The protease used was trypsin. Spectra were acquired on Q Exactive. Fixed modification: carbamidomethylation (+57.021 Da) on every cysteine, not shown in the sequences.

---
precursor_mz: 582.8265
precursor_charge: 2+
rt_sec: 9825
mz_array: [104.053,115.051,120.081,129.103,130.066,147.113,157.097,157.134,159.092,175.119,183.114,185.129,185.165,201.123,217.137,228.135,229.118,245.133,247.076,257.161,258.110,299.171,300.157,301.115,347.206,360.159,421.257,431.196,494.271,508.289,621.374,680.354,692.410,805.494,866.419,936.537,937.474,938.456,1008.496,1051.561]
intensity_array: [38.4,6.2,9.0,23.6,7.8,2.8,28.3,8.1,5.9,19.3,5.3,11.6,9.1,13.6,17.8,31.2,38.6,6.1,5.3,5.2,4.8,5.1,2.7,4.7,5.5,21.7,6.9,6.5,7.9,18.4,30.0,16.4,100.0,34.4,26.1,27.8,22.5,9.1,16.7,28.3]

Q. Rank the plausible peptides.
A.
* IDMIALSFVR [0.99]

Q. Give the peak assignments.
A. 104.053 -> Imm-M | 120.081 -> Imm-F | 157.134 -> int IA-CO | 175.119 -> y1 | 185.129 -> int IA | 201.123 -> a2 | 217.137 -> int MI-CO | 229.118 -> b2 | 245.133 -> int MI | 247.076 -> int DM | 257.161 -> y2-NH3 | 360.159 -> b3 | 421.257 -> y3 | 431.196 -> int DMIA | 508.289 -> y4 | 621.374 -> y5 | 692.410 -> y6 | 805.494 -> y7 | 936.537 -> y8 | 1051.561 -> y9

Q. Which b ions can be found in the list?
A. b2 and b3.